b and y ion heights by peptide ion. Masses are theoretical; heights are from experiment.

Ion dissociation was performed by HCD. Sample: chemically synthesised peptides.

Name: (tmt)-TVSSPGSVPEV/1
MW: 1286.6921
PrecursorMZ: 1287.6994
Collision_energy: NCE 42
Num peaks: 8
331.218 100 b1
344.182 18 y3
430.286 68 b2
443.250 4 y4
517.318 81 b3
604.350 55 b4
758.425 25 b6
845.457 20 b7

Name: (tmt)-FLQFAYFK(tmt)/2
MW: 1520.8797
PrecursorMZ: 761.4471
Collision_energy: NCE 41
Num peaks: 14
376.276 49 y1
377.239 100 b1
490.323 59 b2
523.344 44 y2
618.381 82 b3
686.407 40 y3
757.445 32 y4
765.450 47 b4
836.487 43 b5
904.513 25 y5
999.550 15 b6
1032.572 10 y6
1145.656 9 y7
1146.619 8 b7

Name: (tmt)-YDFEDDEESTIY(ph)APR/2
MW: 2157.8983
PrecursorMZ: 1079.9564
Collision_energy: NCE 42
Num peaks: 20
175.119 40 y1
272.172 52 y2
343.209 21 y3
393.234 30 b1
508.260 100 b2
586.238 14 y4
655.329 15 b3
699.323 9 y5
784.371 26 b4
800.370 9 y6
887.402 16 y7
899.398 30 b5
1014.425 49 b6
1016.445 6 y8
1143.468 19 b7
1145.487 11 y9
1260.514 11 y10
1272.511 10 b8
1359.543 5 b9
1460.590 5 b10

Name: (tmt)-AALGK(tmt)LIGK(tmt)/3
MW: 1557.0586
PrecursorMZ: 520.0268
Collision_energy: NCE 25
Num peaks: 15
301.207 26 b1
372.244 18 b2
376.276 10 y1
433.297 53 y2
450.308 31 b5(2+)
485.328 15 b3
506.850 68 b6(2+)
508.865 11 y5(2+)
537.376 40 y6(2+)
546.381 35 y3
563.392 100 b7(2+)
591.902 13 b8(2+)
593.918 39 y7(2+)
629.437 69 y8(2+)
659.465 17 y4

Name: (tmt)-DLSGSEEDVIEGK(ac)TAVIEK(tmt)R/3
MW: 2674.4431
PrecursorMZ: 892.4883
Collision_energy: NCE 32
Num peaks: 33
175.119 46 y1
266.692 76 y2(2+)
345.197 64 b1
437.290 6 y5(2+)
458.281 37 b2
472.808 11 y6(2+)
523.332 17 y7(2+)
532.377 13 y2
545.313 26 b3
602.335 17 b4
636.896 94 y9(2+)
661.419 14 y3
689.367 16 b5
701.417 45 y10(2+)
757.959 28 y11(2+)
774.503 24 y4
807.493 81 y12(2+)
818.409 32 b6
865.006 37 y13(2+)
929.528 20 y14(2+)
944.609 24 y6
947.452 19 b7
1045.657 38 y7
1062.479 100 b8
1066.076 16 y17(2+)
1109.592 17 y18(2+)
1166.134 24 y19(2+)
1251.173 25 b19(2+)
1272.784 31 y9
1274.631 23 b10
1401.826 29 y10
1403.674 24 b11
1514.910 10 y11

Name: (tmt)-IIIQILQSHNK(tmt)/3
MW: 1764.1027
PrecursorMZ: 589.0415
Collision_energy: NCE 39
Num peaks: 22
314.192 31 y3(2+)
343.254 20 b1
357.708 16 y4(2+)
376.276 29 y1
421.738 3 y5(2+)
456.338 46 b2
478.280 5 y6(2+)
490.319 68 y2
534.822 1 y7(2+)
569.422 51 b3
627.378 30 y3
655.393 1 y9(2+)
695.424 2 b10(2+)
697.481 100 b4
714.410 42 y4
810.565 51 b5
842.468 19 y5
923.649 15 b6
955.552 9 y6
1051.708 6 b7
1068.636 2 y7
1138.740 3 b8

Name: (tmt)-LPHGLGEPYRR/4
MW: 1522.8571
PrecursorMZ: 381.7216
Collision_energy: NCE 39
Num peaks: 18
175.119 23 y1
289.187 17 b3(2+)
296.172 27 y4(2+)
317.697 17 b4(2+)
343.254 100 b1
360.693 1 y5(2+)
362.193 3 y9(3+)
374.239 2 b5(2+)
389.204 7 y6(2+)
402.750 5 b6(2+)
440.307 15 b2
445.746 6 y7(2+)
467.271 1 b7(2+)
474.257 24 y8(2+)
542.786 3 y9(2+)
577.366 1 b3
591.336 3 y4
777.400 1 y6

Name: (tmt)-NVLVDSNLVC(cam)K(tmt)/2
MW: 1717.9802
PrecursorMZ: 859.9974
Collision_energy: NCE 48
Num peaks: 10
344.213 100 b1
376.276 10 y1
443.282 44 b2
536.306 10 y2
556.366 20 b3
635.375 3 y3
655.434 5 b4
770.461 8 b5
857.493 1 b6
971.536 2 b7

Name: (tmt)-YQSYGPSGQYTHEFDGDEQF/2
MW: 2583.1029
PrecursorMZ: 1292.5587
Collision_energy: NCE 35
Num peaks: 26
166.086 4 y1
294.145 8 y2
393.234 64 b1
521.292 80 b2
608.324 82 b3
710.263 4 y6
771.387 89 b4
799.875 40 b12(2+)
828.409 100 b5
857.331 4 y7
864.397 70 b13(2+)
925.462 6 b6
937.931 16 b14(2+)
995.444 48 b15(2+)
1012.494 37 b7
1023.955 7 b16(2+)
1069.515 28 b8
1081.469 31 b17(2+)
1123.433 18 y9
1145.990 13 b18(2+)
1197.574 81 b9
1224.480 5 y10
1360.637 45 b10
1461.685 43 b11
1572.624 4 y13
1598.744 5 b12

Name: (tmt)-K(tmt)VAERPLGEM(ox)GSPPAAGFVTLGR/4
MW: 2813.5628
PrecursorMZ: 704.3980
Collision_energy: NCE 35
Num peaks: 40
175.119 6 y1
232.140 4 y2
294.218 2 b1(2+)
343.752 2 b2(2+)
345.224 6 y3
379.270 1 b3(2+)
443.792 1 b4(2+)
446.272 28 y4
480.298 6 b9(3+)
494.782 21 y10(2+)
521.842 3 b5(2+)
529.309 7 b10(3+)
543.309 100 y11(2+)
545.341 24 y5
548.317 15 b11(3+)
577.327 74 b12(3+)
587.428 2 b1
609.678 9 b13(3+)
642.029 2 b14(3+)
655.421 2 b8(2+)
665.708 7 b15(3+)
689.387 4 b16(3+)
692.409 13 y6
708.394 5 b17(3+)
719.943 10 b9(2+)
749.430 48 y7
757.417 2 b18(3+)
793.460 3 b10(2+)
820.468 54 y8
821.971 13 b11(2+)
865.487 84 b12(2+)
891.505 37 y9
988.557 93 y10
998.059 7 b15(2+)
1033.577 4 b16(2+)
1062.088 9 b17(2+)
1085.610 37 y11
1135.622 2 b18(2+)
1172.642 1 y12
1229.664 3 y13

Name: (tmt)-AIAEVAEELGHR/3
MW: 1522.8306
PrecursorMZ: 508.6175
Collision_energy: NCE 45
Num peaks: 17
156.593 1 y2(2+)
175.119 68 y1
185.103 2 y3(2+)
301.207 38 b1
312.178 10 y2
369.199 25 y3
414.291 54 b2
482.283 21 y4
485.328 62 b3
520.262 2 y9(2+)
611.326 16 y5
612.323 8 y11(2+)
614.371 100 b4
713.440 17 b5
784.477 6 b6
811.406 9 y7
913.519 2 b7

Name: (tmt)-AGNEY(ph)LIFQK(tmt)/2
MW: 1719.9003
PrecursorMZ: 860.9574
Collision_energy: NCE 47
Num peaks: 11
301.207 77 b1
358.229 46 b2
376.276 74 y1
472.272 58 b3
504.334 29 y2
601.314 100 b4
651.403 32 y3
764.487 5 y4
844.344 44 b5
957.428 13 b6
1070.512 4 b7

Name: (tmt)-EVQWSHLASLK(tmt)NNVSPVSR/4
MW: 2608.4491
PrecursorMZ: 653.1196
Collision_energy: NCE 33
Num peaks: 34
175.119 34 y1
262.151 4 y2
359.213 14 b1
458.281 38 b2
498.759 34 b6(2+)
545.304 16 y5
555.301 9 b7(2+)
580.007 5 b11(3+)
584.342 9 y14(3+)
586.340 68 b3
590.819 11 b8(2+)
613.353 4 y15(3+)
615.362 11 y9(2+)
618.021 5 b12(3+)
644.373 14 y6
656.035 4 b13(3+)
671.904 7 y10(2+)
715.420 39 y11(2+)
718.069 4 b15(3+)
750.938 100 y12(2+)
751.089 4 y18(3+)
758.416 9 y7
772.419 32 b4
807.480 66 y13(2+)
812.453 7 b18(3+)
859.451 66 b5
869.506 7 b11(2+)
872.458 14 y8
876.010 20 y14(2+)
919.526 12 y15(2+)
983.549 4 b13(2+)
996.510 4 b6
1012.566 5 y16(2+)
1342.800 4 y10

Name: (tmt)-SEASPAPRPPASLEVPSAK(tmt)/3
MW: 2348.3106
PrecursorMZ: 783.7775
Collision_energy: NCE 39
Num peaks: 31
316.202 10 y4(2+)
317.202 14 b1
376.276 27 y1
446.245 29 b2
447.313 12 y2
513.282 24 b8(2+)
517.282 17 b3
534.345 13 y3
604.314 32 b4
631.398 100 y4
662.887 19 y11(2+)
701.367 3 b5
730.466 20 y5
745.912 4 b13(2+)
772.404 33 b6
789.464 6 y13(2+)
810.433 65 b14(2+)
859.509 7 y6
859.967 25 b15(2+)
873.509 24 y15(2+)
908.494 3 b16(2+)
917.025 10 y16(2+)
952.010 6 b17(2+)
952.544 23 y17(2+)
987.528 3 b18(2+)
1017.065 6 y18(2+)
1025.558 4 b8
1059.625 6 y8
1324.767 9 y11
1619.859 9 b14
1718.927 3 b15